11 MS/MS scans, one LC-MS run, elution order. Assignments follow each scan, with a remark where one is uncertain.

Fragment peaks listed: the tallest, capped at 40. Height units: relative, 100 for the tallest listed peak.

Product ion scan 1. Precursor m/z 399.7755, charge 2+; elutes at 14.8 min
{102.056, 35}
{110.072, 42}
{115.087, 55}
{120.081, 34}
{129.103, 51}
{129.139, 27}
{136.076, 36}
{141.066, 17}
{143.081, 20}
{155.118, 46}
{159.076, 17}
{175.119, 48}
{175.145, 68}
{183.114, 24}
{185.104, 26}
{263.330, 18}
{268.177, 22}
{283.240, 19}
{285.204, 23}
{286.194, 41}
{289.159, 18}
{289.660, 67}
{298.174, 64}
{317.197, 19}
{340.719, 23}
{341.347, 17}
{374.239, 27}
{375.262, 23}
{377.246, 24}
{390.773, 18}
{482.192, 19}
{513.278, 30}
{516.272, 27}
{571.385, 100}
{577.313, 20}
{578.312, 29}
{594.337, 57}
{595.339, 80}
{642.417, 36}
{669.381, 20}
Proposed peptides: no peptide assigned

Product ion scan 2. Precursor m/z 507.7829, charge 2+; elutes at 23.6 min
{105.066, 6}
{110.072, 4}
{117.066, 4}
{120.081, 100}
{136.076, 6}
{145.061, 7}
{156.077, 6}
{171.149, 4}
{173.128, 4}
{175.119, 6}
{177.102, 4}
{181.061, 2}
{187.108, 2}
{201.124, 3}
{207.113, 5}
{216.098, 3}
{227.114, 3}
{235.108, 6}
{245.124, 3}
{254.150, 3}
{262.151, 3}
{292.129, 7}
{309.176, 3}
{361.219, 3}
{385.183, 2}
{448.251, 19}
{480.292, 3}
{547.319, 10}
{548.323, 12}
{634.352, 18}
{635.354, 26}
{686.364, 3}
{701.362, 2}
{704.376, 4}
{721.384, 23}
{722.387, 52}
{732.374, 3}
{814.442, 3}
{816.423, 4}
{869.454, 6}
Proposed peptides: {"TVIGASDPVR": 0.30}
Fragment matches:
| m/z | ion |
|---|---|
| 173.128 | a2 |
| 175.119 | y1 |
| 201.124 | b2 |
| 448.251 | y9-H2O^2 |
| 701.362 | y7 |
| 814.442 | y8 |

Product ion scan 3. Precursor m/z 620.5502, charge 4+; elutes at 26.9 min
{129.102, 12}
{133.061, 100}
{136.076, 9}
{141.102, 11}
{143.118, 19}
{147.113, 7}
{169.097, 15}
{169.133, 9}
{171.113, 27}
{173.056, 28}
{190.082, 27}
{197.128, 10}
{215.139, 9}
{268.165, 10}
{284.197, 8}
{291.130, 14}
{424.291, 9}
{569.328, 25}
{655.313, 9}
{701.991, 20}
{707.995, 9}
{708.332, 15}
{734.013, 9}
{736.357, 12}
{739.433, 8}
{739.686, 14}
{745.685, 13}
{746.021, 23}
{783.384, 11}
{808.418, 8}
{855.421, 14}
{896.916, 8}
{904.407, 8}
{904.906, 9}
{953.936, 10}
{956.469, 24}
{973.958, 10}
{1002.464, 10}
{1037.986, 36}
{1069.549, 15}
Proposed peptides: no confident match

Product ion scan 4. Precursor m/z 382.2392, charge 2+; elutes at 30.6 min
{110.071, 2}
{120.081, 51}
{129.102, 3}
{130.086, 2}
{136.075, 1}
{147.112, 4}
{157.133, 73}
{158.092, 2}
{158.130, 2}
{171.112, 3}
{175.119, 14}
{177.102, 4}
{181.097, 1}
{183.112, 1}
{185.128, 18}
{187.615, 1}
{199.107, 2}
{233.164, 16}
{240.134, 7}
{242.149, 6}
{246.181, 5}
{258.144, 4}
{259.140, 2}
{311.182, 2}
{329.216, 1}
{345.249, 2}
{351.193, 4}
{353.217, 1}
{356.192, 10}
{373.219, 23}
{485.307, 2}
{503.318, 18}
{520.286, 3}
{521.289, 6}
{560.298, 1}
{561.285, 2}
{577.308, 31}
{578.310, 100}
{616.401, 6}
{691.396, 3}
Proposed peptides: {"FLGTVVK": 0.90}
Elemental formula: C37H62N8O9
Cleavages seen: 5 of 6
Fragment matches:
| m/z | ion |
|---|---|
| 120.081 | immonium F |
| 129.102 | y1-H2O |
| 130.086 | y1-NH3 |
| 147.112 | y1 |
| 233.164 | a2 |
| 240.134 | int(GTV-H2O) |
| 246.181 | y2 |
| 258.144 | int(GTV) |
| 345.249 | y3 |
| 485.307 | y5-H2O |
| 503.318 | y5 |
| 616.401 | y6 |
Looks chimeric with: ALGFPTR/2 at m/z 381.22, with y1 175.119, b2 185.128, b3 242.149, y3 373.219, y4 520.286, y5 577.308

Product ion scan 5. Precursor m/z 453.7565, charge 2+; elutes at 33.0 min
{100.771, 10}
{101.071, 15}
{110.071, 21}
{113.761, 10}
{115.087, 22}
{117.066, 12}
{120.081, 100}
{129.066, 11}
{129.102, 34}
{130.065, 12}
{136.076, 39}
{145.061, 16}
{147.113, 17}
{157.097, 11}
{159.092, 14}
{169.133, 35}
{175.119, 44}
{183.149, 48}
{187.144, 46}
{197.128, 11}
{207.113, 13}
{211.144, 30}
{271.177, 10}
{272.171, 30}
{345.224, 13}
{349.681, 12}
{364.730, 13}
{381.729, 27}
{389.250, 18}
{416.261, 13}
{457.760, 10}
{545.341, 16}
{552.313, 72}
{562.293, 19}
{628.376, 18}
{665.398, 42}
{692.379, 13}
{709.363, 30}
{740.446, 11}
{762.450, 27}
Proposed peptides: {"GSPLYTLR": 0.90}
Elemental formula: C41H67N11O12
Cleavages seen: 5 of 7
Fragment matches:
| m/z | ion |
|---|---|
| 117.066 | a2 |
| 136.076 | immonium Y |
| 145.061 | b2 |
| 175.119 | y1 |
| 271.177 | y2-NH3 |
| 381.729 | y6^2 |
| 389.250 | y3 |
| 552.313 | y4 |
| 665.398 | y5 |
| 762.450 | y6 |

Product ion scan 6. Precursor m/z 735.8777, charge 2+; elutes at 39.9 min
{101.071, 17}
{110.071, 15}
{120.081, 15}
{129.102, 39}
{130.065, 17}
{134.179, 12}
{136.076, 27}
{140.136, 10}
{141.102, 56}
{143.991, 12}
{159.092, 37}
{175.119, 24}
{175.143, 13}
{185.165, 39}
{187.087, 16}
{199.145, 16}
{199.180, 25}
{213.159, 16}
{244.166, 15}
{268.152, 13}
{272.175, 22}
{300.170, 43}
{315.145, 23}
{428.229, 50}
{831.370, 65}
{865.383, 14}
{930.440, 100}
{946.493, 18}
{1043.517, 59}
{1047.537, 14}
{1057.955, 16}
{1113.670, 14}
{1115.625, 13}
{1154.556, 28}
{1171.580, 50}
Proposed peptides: {"LWQIVNENNANR": 0.90}
Elemental formula: C63H99N21O20
Cleavages seen: 5 of 11
Fragment matches:
| m/z | ion |
|---|---|
| 101.071 | immonium Q |
| 159.092 | immonium W |
| 175.119 | y1 |
| 185.165 | int(IV-CO) |
| 213.159 | int(IV) |
| 272.175 | a2 |
| 300.170 | b2 |
| 315.145 | int(WQ) |
| 428.229 | b3 |
| 831.370 | y7 |
| 930.440 | y8 |
| 1043.517 | y9 |
| 1154.556 | y10-NH3 |
| 1171.580 | y10 |

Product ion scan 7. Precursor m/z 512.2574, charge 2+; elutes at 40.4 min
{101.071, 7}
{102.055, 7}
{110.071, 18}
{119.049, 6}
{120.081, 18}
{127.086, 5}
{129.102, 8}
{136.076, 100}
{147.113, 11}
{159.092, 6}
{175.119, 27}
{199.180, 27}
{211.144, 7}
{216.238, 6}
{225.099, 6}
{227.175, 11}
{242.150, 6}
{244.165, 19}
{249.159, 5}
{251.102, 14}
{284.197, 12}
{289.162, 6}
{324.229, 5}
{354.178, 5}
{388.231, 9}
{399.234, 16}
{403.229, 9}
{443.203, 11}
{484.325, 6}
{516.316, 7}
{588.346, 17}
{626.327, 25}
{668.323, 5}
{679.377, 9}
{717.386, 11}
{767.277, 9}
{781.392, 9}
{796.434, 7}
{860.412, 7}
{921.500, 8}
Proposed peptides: no confident match

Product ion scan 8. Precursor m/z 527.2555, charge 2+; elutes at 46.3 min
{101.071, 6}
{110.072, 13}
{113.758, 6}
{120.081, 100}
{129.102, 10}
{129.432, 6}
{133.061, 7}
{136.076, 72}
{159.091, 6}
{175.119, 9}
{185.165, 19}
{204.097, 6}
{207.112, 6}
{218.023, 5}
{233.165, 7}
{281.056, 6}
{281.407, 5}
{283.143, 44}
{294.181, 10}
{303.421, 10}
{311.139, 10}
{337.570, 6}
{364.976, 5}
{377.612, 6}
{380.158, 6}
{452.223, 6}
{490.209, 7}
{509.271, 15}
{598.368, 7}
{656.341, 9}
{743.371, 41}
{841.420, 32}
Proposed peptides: {"FYSFSQFK": 0.80}
Fragment matches:
| m/z | ion |
|---|---|
| 101.071 | immonium Q |
| 120.081 | immonium F |
| 129.102 | y1-H2O |
| 136.076 | immonium Y |
| 283.143 | a2 |
| 294.181 | y2 |
| 311.139 | b2 |
| 380.158 | b3-H2O |
| 509.271 | y4 |
| 656.341 | y5 |
| 743.371 | y6 |

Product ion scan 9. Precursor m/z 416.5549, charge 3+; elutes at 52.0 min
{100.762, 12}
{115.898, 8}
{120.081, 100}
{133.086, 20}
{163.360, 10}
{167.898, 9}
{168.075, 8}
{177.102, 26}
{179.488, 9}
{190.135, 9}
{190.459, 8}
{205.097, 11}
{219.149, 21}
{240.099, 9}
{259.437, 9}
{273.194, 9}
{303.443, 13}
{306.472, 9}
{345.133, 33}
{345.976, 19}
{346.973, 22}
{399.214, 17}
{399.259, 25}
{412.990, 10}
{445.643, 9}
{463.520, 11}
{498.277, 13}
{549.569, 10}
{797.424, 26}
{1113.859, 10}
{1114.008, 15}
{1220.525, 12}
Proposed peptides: {"FGFVDALVHSR": 0.75}
Fragment matches:
| m/z | ion |
|---|---|
| 120.081 | immonium F |
| 177.102 | a2 |
| 205.097 | b2 |
| 399.214 | y3 |
| 498.277 | y4 |
| 797.424 | y7 |

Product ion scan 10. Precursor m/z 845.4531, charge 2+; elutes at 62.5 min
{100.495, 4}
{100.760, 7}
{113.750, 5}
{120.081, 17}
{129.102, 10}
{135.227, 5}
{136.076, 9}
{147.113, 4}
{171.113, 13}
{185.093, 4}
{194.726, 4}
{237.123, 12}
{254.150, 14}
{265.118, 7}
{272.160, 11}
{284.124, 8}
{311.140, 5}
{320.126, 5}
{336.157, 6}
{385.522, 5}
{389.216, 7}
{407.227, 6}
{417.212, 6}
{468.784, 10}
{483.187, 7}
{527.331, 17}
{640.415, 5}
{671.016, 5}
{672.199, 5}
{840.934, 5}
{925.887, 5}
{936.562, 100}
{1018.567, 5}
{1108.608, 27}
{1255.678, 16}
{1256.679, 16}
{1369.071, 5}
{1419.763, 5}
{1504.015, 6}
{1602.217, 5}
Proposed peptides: no peptide assigned

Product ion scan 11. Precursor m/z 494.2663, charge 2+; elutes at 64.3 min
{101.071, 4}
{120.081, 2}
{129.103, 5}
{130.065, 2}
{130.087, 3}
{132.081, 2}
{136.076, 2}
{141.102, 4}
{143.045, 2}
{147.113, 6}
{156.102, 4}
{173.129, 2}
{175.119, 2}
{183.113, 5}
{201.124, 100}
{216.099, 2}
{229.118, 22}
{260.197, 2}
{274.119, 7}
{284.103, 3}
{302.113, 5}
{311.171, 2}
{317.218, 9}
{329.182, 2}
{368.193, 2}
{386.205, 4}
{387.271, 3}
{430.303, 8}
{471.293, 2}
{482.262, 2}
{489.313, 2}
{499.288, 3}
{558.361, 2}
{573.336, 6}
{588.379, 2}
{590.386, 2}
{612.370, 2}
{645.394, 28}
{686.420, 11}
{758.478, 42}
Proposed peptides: {"DWLADIVR": 0.60}
Fragment matches:
| m/z | ion |
|---|---|
| 175.119 | y1 |
| 274.119 | a2 |
| 284.103 | b2-H2O |
| 302.113 | b2 |
| 387.271 | y3 |
| 573.336 | y5 |
| 686.420 | y6 |

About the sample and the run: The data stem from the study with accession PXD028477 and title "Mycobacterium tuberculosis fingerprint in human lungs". Organisms in this study: Homo sapiens and Mycobacterium tuberculosis H37Rv. Proof-of-concept study testing whether pulmonary tuberculosis can be diagnosed from exhaled breath condensate (EBC) by detecting Mycobacterium tuberculosis lipids, lipoarabinomannan and proteins. Label-free proteomics compared individual EBCs from smear-positive adult TB patients and culture- or smear-positive children with healthy adults, healthy children and adults with bacterial pneumonia, and followed some children during anti-TB treatment. Experimental condition: material: exhaled breath condensate; extract: total protein, trypsin digest. Protein cleavage by trypsin. Acquisition was done on Q Exactive HF-X.